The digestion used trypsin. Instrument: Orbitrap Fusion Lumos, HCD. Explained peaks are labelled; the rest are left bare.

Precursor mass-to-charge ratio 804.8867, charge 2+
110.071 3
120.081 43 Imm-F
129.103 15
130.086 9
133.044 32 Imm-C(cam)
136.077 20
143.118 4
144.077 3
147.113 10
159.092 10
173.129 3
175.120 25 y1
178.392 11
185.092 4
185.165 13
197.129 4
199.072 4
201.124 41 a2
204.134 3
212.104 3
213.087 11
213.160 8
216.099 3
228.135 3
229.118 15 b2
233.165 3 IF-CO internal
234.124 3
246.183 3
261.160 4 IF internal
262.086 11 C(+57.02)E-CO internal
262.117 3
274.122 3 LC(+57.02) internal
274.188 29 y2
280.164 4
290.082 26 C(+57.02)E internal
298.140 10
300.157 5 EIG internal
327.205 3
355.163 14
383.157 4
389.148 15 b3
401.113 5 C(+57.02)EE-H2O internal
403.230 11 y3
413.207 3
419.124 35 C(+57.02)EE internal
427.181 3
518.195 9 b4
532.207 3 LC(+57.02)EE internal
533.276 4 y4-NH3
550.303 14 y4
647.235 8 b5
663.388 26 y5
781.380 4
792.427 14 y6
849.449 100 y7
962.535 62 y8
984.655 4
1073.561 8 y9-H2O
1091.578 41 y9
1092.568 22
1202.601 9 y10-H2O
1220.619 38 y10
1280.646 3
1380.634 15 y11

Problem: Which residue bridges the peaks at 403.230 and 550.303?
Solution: The gap is 147.073, which matches phenylalanine (F), residue mass 147.068.

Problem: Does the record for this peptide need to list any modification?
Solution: Yes, this peptide carries carbamidomethylation on C3.

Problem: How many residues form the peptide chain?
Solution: The peptide is 13 residues long.

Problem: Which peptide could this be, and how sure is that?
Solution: DLC(+57.02)EEIGEIFEVR (near certain)

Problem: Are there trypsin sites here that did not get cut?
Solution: Count: 0.

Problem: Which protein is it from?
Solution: Heterogeneous nuclear ribonucleoprotein Q (LIF2, Q9ASP6), residues 134 to 146 (not unique: other genes encoding it, 3).

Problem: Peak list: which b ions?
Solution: b2, b3, b4 and b5.

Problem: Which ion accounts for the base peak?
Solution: Ion y7 is the peak at m/z 849.449: the last 7 residues (GEIFEVR), charge 1+.